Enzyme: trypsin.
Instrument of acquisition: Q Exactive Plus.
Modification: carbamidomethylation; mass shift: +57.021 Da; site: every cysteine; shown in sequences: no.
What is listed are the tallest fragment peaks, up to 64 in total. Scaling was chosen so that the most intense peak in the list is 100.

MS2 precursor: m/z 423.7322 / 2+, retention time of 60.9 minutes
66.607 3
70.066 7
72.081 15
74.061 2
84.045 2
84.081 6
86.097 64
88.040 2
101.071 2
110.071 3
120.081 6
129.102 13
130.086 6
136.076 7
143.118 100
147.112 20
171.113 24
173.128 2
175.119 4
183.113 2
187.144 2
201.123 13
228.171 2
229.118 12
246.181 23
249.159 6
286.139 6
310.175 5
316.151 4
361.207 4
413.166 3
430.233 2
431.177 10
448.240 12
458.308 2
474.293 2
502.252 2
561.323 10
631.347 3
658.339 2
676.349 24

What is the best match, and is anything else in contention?
GLDISN(+0.98)VK
Chance of being right: 0.99

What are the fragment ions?
72.08,imm. V
84.08,imm. K-NH3
86.10,imm. L/I
88.04,imm. D
129.10,y1-H2O
130.09,y1-NH3
143.12,a2
147.11,y1
171.11,b2
173.13,internal IS-CO
183.11,internal IS-H2O
201.12,internal IS
228.17,y2-H2O
229.12,internal LD
246.18,y2
286.14,b3
316.15,internal DIS
361.21,y3
430.23,y4-H2O
431.18,internal DISN(+0.98)
448.24,y4
561.32,y5
658.34,y6-H2O
676.35,y6

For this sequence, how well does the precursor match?
Calculated m/z 423.7320 implies an error of +0.5 ppm.